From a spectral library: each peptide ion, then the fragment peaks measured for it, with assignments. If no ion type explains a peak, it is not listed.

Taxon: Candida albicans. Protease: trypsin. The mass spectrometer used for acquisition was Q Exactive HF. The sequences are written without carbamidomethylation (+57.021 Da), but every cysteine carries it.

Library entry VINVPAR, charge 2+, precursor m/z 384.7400
'141.102','1' [internal-PA-CO]
'169.097','2' [internal-PA]
'175.119','9' [y1]
'185.165','45' [a2]
'186.123','5' [internal-NV-CO]
'213.160','11' [b2]
'214.119','2' [internal-NV]
'228.134','5' [internal-IN]
'325.199','1' [y3-H2O]
'326.182','14' [y3-NH3]
'327.202','8' [b3]
'343.208','24' [y3]
'442.276','12' [y4]
'539.292','9' [y5-NH3]
'556.319','100' [y5]
'652.373','1' [y6-NH3]
'669.403','12' [y6]
Probability correct: 99%

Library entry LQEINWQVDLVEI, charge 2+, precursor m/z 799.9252
'132.102','9' [y1]
'159.092','8' [imm W]
'225.123','10' [b2-NH3]
'242.150','20' [b2]
'243.134','100' [y2-H2O]
'261.145','15' [y2]
'328.186','15' [internal-VDL]
'343.161','7' [internal-QVD]
'357.177','5' [internal-EIN]
'360.213','5' [y3]
'371.192','27' [b3]
'414.211','4' [internal-INW]
'429.186','6' [internal-NWQ]
'456.244','5' [internal-QVDL]
'457.231','15' [internal-DLVE]
'484.273','14' [b4]
'529.242','4' [internal-WQVD]
'581.289','5' [b5-NH3]
'598.317','9' [b5]
'767.370','7' [b6-NH3]
'784.397','18' [b6]
'895.438','7' [b7-NH3]
'912.453','13' [b7]
'994.488','6' [b8-NH3]
'995.491','7' [b8-NH3 13C]
'1011.526','8' [b8]
'1126.549','34' [b9]
'1222.608','6' [b10-NH3]
'1239.635','9' [b10]
'1338.712','5' [b11]
Probability correct: 99%

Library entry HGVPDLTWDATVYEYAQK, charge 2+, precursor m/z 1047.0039
'129.102','75' [y1-H2O]
'136.075','12' [imm Y]
'147.112','10' [y1]
'167.093','3' [a2]
'195.087','56' [b2]
'213.086','4' [internal-PD]
'257.160','5' [y2-H2O]
'258.145','10' [y2-NH3]
'266.161','6' [a3]
'275.171','11' [y2]
'276.145','49' [b3-H2O]
'293.112','7' [internal-YE]
'294.155','100' [b3]
'326.170','3' [internal-PDL]
'346.207','14' [y3]
'363.165','3' [internal-YAQ]
'427.217','4' [internal-PDLT]
'506.234','12' [b5]
'509.271','21' [y4]
'588.276','3' [b11-H2O^2]
'591.323','5' [a6]
'619.319','8' [b6]
'637.809','12' [b12-H2O^2]
'638.312','19' [y5]
'702.354','3' [b7-H2O]
'720.367','8' [b7]
'801.376','20' [y6]
'878.446','5' [a8]
'888.435','4' [b8-H2O]
'891.915','3' [y15-NH3^2]
'906.442','6' [b8]
'949.958','8' [y16^2]
'1001.489','9' [y8]
'1021.473','13' [b9]
'1037.996','10' [precursor-H2O^2]
'1072.525','16' [y9]
'1092.505','7' [b10]
'1175.536','6' [b11-H2O]
'1187.555','14' [y10]
'1193.562','7' [b11]
'1274.611','7' [b12-H2O]
'1292.623','17' [b12]
'1373.628','13' [y11]
'1455.676','6' [b13]
'1456.690','6' [b13 13C]
'1474.671','10' [y12]
'1584.726','10' [b14]
'1587.760','10' [y13]
'1747.793','6' [b15]
'1781.824','3' [y15-H2O]
'1782.821','6' [y15-NH3]
'1799.843','67' [y15]
'1818.817','6' [b16]
'1898.915','3' [y16]
'1899.912','4' [y16 13C]
'1946.883','4' [b17]
'1955.923','6' [y17]
Probability correct: 99%

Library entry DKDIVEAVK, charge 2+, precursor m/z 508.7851
'129.102','68' [y1-H2O]
'130.086','15' [y1-NH3]
'147.113','24' [y1]
'171.113','2' [internal-AV]
'201.087','2' [internal-EA]
'201.123','3' [internal-DI-CO]
'226.118','34' [b2-H2O]
'227.103','6' [b2-NH3]
'228.170','2' [y2-H2O]
'229.118','9' [internal-DI]
'244.129','15' [b2]
'246.181','10' [y2]
'300.155','9' [internal-VEA]
'317.218','16' [y3]
'328.186','7' [internal-DIV]
'341.145','10' [b3-H2O]
'342.129','2' [b3-NH3]
'359.156','26' [b3]
'399.224','4' [internal-VEAV]
'413.239','2' [internal-IVEA]
'428.250','4' [y4-H2O]
'442.759','7' [y8-NH3^2]
'444.246','2' [a4]
'446.261','14' [y4]
'451.271','26' [y8^2]
'457.228','8' [internal-DIVE]
'472.240','6' [b4]
'499.780','10' [precursor-H2O^2]
'500.273','13' [precursor-NH3^2]
'545.329','28' [y5]
'571.309','3' [b5]
'658.413','32' [y6]
'700.349','4' [b6]
'753.380','2' [b7-H2O]
'756.417','2' [y7-NH3]
'771.386','8' [b7]
'773.439','100' [y7]
'870.454','3' [b8]
Probability correct: 99%

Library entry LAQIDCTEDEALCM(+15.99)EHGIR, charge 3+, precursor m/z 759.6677
'133.043','10' [imm C(cam)]
'157.133','49' [a2]
'175.119','19' [y1]
'185.128','57' [b2]
'313.186','100' [b3]
'345.224','51' [y3]
'459.699','20' [y7^2]
'482.281','31' [y4]
'506.154','18' [internal-DCTE]
'516.242','12' [y8^2]
'611.320','10' [y5]
'673.793','37' [y11^2]
'780.331','13' [y13-NH3^2]
'788.836','44' [y13^2]
'836.857','15' [y14-CH4SO^2]
'837.355','22' [y14-CH4SO^2 13C]
'854.393','16' [y7-CH4SO]
'868.857','33' [y14^2]
'894.368','41' [y15-CH4SO^2]
'918.388','48' [y7]
'926.365','99' [y15^2]
'967.475','18' [y8-CH4SO]
'982.905','59' [y16^2]
'1031.473','35' [y8]
'1038.423','22' [y17-NH3^2]
'1038.926','33' [y17-NH3^2 13C]
'1082.456','19' [y18^2]
'1102.512','28' [y9]
'1346.583','16' [y11]
Probability correct: 99%

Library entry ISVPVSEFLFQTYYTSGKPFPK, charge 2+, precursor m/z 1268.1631
'129.102','32' [y1-H2O]
'169.133','13' [internal-VP-CO]
'183.113','5' [b2-H2O]
'197.128','17' [internal-VP]
'201.123','7' [b2]
'244.165','34' [y2]
'266.149','9' [internal-SVP-H2O]
'282.181','14' [b3-H2O]
'284.160','14' [internal-SVP]
'364.149','9' [internal-SEF]
'379.233','5' [b4-H2O]
'397.243','7' [b4]
'413.201','21' [internal-PVSE]
'477.233','5' [internal-SEFL]
'478.301','5' [b5-H2O]
'488.286','52' [y4]
'537.266','4' [internal-EFLF]
'560.270','19' [internal-PVSEF]
'565.336','4' [b6-H2O]
'616.380','7' [y5]
'673.354','30' [internal-PVSEFL]
'673.403','13' [y6]
'694.375','5' [b7-H2O]
'760.434','16' [y7]
'841.444','18' [b8-H2O]
'861.482','21' [y8]
'954.531','10' [b9-H2O]
'1020.502','13' [y17^2]
'1024.544','32' [y9]
'1101.592','5' [b10-H2O]
'1109.563','13' [y19-H2O^2]
'1118.567','100' [y19^2]
'1168.103','10' [y20^2]
'1187.610','36' [y10]
'1203.113','4' [y21-NH3^2]
'1259.649','8' [precursor-NH3^2]
'1288.656','50' [y11]
'1399.692','14' [y12-NH3]
'1416.712','45' [y12]
'1545.767','5' [y13-H2O]
'1546.762','7' [y13-NH3]
'1563.781','82' [y13]
'1676.871','31' [y14]
'1823.936','25' [y15]
'1952.974','8' [y16]
'2040.013','16' [y17]
'2041.000','26' [y17 13C]
'2139.080','6' [y18]
'2236.126','13' [y19]
Probability correct: 99%